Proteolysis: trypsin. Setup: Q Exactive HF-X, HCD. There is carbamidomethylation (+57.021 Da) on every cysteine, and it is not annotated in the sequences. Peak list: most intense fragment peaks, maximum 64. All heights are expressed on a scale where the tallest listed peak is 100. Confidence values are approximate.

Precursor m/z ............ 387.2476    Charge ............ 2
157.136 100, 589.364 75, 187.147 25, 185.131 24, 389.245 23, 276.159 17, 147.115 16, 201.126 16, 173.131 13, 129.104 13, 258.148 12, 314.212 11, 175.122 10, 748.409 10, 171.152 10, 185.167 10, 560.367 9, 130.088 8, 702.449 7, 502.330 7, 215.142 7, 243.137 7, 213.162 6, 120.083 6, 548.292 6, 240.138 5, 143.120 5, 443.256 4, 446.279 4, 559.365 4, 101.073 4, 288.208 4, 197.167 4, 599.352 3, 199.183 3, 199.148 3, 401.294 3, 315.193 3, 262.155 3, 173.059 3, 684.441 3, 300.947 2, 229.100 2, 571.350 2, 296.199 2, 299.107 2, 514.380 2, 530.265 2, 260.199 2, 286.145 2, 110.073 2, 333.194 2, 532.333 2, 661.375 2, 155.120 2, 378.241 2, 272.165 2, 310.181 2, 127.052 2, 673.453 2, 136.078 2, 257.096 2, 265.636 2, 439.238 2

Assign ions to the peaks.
[(129.104, "y1-H2O"), (130.088, "y1-NH3"), (147.115, "y1"), (157.136, "a2"), (173.131, "internal LS-CO"), (185.131, "b2"), (201.126, "internal LS"), (215.142, "internal LE-CO"), (243.137, "internal LE"), (258.148, "y2-H2O"), (272.165, "b3"), (276.159, "y2"), (296.199, "internal LSI-H2O"), (314.212, "internal LSI"), (378.241, "p-H2O++"), (389.245, "y3"), (443.256, "internal SILE"), (502.330, "y4"), (571.350, "y5-H2O"), (589.364, "y5"), (684.441, "y6-H2O"), (702.449, "y6")]

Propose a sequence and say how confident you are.
ALSILEK, probability 99%

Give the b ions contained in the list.
b2 and b3.

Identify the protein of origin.
GntR family transcriptional regulator (yydK, A0A1D2KKU4, Brochothrix thermosphacta), residues 46 to 52.

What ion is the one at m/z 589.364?
m/z 589.364, ion y5, the last 5 residues (SILEK), charge 1+.